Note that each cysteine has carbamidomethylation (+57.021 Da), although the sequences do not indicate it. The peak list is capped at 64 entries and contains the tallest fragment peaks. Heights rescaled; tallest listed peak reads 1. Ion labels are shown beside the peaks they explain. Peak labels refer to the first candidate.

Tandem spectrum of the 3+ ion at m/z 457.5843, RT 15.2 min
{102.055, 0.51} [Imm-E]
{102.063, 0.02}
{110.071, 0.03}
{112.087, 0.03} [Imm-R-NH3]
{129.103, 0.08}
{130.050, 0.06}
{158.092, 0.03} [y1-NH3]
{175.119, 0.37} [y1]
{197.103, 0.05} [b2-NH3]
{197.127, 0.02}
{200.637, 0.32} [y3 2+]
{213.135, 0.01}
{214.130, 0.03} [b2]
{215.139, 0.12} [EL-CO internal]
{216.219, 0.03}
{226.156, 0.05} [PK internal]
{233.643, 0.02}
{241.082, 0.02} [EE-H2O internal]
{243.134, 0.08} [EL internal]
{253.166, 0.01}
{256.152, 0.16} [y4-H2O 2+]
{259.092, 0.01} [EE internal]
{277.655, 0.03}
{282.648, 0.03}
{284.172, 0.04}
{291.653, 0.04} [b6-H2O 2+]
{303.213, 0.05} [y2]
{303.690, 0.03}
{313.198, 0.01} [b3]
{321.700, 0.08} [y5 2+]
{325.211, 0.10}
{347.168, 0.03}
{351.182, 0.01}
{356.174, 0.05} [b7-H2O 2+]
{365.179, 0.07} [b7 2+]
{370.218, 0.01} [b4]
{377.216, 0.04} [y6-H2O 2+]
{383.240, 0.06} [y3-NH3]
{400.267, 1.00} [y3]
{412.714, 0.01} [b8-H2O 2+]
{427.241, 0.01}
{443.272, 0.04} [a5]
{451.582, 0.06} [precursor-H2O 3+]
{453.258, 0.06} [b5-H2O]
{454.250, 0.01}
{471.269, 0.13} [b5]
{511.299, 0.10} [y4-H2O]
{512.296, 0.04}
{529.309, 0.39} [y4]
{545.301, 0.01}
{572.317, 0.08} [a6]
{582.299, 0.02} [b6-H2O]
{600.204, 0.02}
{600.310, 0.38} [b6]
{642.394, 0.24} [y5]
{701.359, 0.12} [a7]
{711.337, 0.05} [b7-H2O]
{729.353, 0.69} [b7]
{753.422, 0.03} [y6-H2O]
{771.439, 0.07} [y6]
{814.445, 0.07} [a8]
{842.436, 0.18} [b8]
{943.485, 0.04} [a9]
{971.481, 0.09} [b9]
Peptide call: GRVGTEELEPKR [confident]
Matched intensity: 91%
Species: Frankia alni
Order not fixed by the main ion series: G1-R2

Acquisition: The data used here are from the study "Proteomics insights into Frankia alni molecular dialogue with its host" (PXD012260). The analysed material came from Frankia alni ACN14a. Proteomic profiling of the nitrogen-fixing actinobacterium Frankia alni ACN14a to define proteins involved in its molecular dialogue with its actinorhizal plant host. Conditions of this sample: strain: ACN14a. enzyme=trypsin. The mass spectrometer was Q Exactive.